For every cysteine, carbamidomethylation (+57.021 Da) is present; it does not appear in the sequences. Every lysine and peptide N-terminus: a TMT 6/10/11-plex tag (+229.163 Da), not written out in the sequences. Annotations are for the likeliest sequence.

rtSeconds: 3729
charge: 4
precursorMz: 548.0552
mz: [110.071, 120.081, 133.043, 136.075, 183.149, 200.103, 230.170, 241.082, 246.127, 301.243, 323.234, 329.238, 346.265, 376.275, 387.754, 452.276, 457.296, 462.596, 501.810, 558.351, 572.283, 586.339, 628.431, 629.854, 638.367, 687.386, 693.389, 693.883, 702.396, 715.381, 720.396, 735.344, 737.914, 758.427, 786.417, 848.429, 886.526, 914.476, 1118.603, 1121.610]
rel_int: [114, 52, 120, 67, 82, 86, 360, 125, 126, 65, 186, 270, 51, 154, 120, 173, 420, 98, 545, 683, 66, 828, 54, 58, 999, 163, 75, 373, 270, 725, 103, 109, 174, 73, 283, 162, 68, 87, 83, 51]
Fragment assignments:
m/z 638.367: y_8++
m/z 586.339: b_3
m/z 715.381: b_4
m/z 558.351: y_7++
m/z 501.810: y_6++
m/z 457.296: b_2
m/z 693.883: y_9-NH3++
m/z 230.170: tag ion
m/z 786.417: b_5
m/z 702.396: y_9++
m/z 329.238: b_1
m/z 323.234: y_3++
m/z 737.914: y_10++
m/z 452.276: y_5++
m/z 687.386: a_4
m/z 376.275: y_1
m/z 133.043: imm. C(cam)
m/z 387.754: y_4++
m/z 914.476: b_6
m/z 200.103: int AQ
m/z 693.389: y_9-H2O++
m/z 758.427: a_5
m/z 886.526: y_5-NH3
m/z 301.243: a_1
m/z 629.854: y_8-NH3++
m/z 628.431: y_3-NH3
Candidate sequences:
  VQEEAQCLVEELRK (near certain, 99%)
Calculated mass: 2188.1927 Da
Precursor mass error: -0.5 ppm
Intensity explained: 85%
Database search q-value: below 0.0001
Neutral mass: 2188.192 Da
Residues whose order the peaks leave open: L12-R13

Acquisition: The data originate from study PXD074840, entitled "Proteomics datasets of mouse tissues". Taxon: Mus musculus. Conditions of this sample: strain: C57BL/6N; sex: male and female mixed in TMT set. Digested with trypsin. Mass spectrometer Orbitrap Exploris 240, fragmentation HCD.